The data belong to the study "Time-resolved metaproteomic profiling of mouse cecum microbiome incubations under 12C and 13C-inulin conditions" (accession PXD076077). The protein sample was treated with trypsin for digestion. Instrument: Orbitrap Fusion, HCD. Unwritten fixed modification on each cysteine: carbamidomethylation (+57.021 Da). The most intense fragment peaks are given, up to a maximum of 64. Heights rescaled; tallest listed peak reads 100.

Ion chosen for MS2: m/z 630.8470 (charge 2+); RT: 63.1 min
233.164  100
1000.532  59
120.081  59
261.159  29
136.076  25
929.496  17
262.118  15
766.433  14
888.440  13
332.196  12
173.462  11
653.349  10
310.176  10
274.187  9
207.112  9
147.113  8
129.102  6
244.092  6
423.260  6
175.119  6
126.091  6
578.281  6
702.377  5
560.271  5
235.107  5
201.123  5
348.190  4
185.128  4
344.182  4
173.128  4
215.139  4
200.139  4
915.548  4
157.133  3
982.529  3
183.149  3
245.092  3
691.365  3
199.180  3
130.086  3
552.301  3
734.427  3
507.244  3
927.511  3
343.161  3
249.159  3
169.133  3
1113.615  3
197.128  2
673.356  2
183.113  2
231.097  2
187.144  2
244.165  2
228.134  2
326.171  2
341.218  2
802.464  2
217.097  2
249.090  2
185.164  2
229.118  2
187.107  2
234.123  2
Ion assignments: {"147.113": "y1", "310.176": "y2", "423.260": "y3", "552.301": "y4", "653.349": "y5", "766.433": "y6", "929.496": "y7", "1000.532": "y8", "1113.615": "y9", "261.159": "b2", "332.196": "b3", "129.102": "y1-H2O", "130.086": "y1-NH3", "982.529": "y8-H2O", "233.164": "a2", "157.133": "int(IA-CO)", "185.128": "int(IA)", "187.144": "int(LT-CO)", "197.128": "int(LT-H2O)", "207.112": "int(AY-CO)", "215.139": "int(LT)", "231.097": "int(TE)", "235.107": "int(AY)", "326.171": "int(LTE-H2O)", "344.182": "int(LTE)", "348.190": "int(IAY)", "507.244": "int(YLTE)", "120.081": "imm(F)", "136.076": "imm(Y)"}
Proposed sequence: FIAYLTEIYK 99%
Calculated mass: 1259.6802 Da | Error: -0.6 ppm | Share of listed intensity explained: 73% | Bonds covered: 9 of 9 | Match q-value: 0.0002 | Order taken from the database: none